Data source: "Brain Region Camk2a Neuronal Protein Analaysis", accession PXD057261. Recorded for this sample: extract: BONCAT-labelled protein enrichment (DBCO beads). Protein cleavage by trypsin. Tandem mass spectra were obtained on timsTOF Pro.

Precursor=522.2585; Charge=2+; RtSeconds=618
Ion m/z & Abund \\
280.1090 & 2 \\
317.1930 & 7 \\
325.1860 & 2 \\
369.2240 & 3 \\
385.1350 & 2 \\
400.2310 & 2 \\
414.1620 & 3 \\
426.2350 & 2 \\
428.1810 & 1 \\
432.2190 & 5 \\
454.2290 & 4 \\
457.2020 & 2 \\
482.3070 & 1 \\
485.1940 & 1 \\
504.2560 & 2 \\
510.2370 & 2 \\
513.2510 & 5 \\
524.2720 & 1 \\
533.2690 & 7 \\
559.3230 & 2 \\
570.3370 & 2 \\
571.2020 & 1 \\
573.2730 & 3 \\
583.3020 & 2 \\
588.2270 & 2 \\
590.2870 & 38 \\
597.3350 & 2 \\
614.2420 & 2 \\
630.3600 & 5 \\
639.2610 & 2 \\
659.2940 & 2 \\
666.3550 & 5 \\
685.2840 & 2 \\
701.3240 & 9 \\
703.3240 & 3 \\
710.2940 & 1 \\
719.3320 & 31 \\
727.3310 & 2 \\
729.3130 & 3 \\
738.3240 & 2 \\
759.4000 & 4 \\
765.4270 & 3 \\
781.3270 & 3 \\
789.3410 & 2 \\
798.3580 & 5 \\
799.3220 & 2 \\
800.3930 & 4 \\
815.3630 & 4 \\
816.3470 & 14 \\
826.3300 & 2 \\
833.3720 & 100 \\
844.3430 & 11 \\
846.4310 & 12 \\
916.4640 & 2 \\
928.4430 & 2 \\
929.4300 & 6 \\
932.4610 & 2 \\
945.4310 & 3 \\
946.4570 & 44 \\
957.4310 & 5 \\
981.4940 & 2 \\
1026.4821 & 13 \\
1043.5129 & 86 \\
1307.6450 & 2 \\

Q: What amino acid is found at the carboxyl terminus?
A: The residue is arginine (R).

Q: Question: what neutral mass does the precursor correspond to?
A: From (m/z − 1.00728) × 2 we get 1042.502 Da.

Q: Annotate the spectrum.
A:
y3	317.1930
b3	325.1860
a4	426.2350
y4	432.2190
b4	454.2290
precursor-H2O++	513.2510
y5	533.2690
y6	590.2870
y7-H2O	701.3240
b7-NH3	710.2940
y7	719.3320
b7	727.3310
b8-NH3	781.3270
b8	798.3580
y8-H2O	815.3630
y8-NH3	816.3470
y8	833.3720
y9-H2O	928.4430
y9-NH3	929.4300
y9	946.4570
precursor	1043.5129

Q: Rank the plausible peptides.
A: PLNEGTDAAR
Estimated probability: 99%

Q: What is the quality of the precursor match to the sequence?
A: theoretical_mz=522.2594; error=-1.8 ppm.

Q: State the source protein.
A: Synaptogyrin-1 (Syngr1, O55100), residues 139 to 148.

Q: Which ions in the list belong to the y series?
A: y3, y4, y5, y6, y7, y8 and y9.